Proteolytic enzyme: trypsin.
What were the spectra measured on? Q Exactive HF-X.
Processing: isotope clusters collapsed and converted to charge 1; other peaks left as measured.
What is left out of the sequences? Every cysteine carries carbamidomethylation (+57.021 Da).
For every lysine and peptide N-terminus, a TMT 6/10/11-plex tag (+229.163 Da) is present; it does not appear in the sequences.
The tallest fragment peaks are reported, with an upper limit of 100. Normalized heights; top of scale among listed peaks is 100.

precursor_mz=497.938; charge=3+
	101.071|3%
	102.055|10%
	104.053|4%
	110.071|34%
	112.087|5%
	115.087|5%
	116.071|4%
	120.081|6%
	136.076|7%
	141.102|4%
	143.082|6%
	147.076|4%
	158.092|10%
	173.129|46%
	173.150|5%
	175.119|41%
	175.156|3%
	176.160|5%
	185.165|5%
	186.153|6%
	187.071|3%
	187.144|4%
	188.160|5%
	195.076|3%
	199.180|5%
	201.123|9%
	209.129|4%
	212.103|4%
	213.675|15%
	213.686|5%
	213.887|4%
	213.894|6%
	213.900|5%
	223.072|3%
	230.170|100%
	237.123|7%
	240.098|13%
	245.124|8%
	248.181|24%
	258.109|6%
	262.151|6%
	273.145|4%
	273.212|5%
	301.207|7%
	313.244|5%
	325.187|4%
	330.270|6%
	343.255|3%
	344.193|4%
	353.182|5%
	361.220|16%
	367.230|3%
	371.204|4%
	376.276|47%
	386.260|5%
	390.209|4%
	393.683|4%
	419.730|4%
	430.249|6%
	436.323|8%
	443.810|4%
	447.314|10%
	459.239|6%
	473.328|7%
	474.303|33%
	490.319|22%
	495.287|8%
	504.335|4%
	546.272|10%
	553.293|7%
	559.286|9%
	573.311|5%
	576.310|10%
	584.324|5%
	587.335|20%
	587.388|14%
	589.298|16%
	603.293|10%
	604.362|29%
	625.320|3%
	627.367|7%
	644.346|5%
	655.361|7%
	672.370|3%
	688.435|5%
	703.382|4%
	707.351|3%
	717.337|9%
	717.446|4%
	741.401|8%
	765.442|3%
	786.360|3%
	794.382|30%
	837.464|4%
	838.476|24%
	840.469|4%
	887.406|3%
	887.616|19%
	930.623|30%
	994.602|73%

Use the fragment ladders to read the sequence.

Precursor at m/z 497.938 and 3+, hence neutral mass 1490.792 Da.

For the y series, read from the C-terminus and start from water plus a proton (19.018):
y1 175.119: +156.101 = R
y2 262.151: +87.032 = S
y3 361.220: +99.069 = V
y4 474.303: +113.083 = L/I
y5 587.388: +113.085 = L/I
y6 688.435: +101.047 = T
From the last y ion to the intact peptide (MH+): 803.36 = a gap that this step does not resolve

Take a proton (1.007) as the start and read the b series from the N-terminus:
b 459.239: +458.232 = maybe D + N, after taking off the terminal +229.16; order not shown
b 546.272: +87.033 = S
b 603.293: +57.021 = G
b 717.337: +114.044 = N

Joining the ladders at b 717.337 and y 688.435: 87.03 = S

Together the steps give [458.232 Da]SGNSTLLVSR, with each open stretch written as its mass. Mass does not tell L from I, so L stands for either.

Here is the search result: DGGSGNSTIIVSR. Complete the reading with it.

(tmt)-DGG weighs 458.233, for the gap of 458.232.
Calculated mass 1490.789 Da; observed 1490.792 Da.

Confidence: secure, 99%
Annotation:
175.12  y_1+
262.15  y_2+
361.22  y_3+
474.30  y_4+
587.39  y_5+
688.44  y_6+
459.24  b_3+
546.27  b_4+
603.29  b_5+
717.34  b_6+
158.09  y_1-NH3+
245.12  y_2-NH3+
344.19  y_3-NH3+
786.36  b_7-H2O+
887.41  b_8-H2O+
112.09  imm(R-NH3)
230.17  tag ion